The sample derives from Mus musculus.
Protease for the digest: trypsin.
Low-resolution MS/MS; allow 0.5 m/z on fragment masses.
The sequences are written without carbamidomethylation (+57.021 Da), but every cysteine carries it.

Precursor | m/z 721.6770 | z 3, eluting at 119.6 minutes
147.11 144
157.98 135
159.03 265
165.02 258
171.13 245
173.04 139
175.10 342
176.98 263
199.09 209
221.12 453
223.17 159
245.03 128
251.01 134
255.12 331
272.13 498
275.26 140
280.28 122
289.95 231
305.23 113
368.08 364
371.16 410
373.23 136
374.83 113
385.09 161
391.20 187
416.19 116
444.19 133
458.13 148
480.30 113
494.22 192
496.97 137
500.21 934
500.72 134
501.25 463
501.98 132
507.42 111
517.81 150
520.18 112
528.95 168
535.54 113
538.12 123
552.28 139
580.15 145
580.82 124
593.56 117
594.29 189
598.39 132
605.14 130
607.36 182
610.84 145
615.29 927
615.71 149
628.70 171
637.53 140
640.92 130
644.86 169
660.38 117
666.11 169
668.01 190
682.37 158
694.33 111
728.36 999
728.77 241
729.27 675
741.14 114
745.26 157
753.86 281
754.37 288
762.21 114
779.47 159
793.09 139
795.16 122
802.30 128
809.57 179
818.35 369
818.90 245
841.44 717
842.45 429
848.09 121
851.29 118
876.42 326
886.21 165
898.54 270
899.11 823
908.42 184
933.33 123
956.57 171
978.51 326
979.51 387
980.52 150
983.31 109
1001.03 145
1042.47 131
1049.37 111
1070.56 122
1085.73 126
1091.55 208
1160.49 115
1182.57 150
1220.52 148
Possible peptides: {"YGFCETADQLHILN(deam)EVPR": "fairly confident"}
Intensity explained: 36%
From protein: Complement component C8 gamma chain (C8g, Q8VCG4)
Organism: Mus musculus
Precursor neutral mass: 2162.009 Da
Order not fixed by the main ion series: Y1-G2, T6-A7
Explained peaks:
* 175.10 = y1
* 272.13 = y2
* 371.16 = y3
* 500.21 = y4
* 615.29 = y5
* 728.36 = y6
* 841.44 = y7
* 978.51 = y8
* 1091.55 = y9
* 610.84 = y10^2+
* 668.01 = y11^2+
* 754.37 = y13^2+
* 818.35 = y14^2+
* 898.54 = y15^2+
* 221.12 = b2
* 368.08 = b3
* 255.12 = y2-17
* 842.45 = y7 13C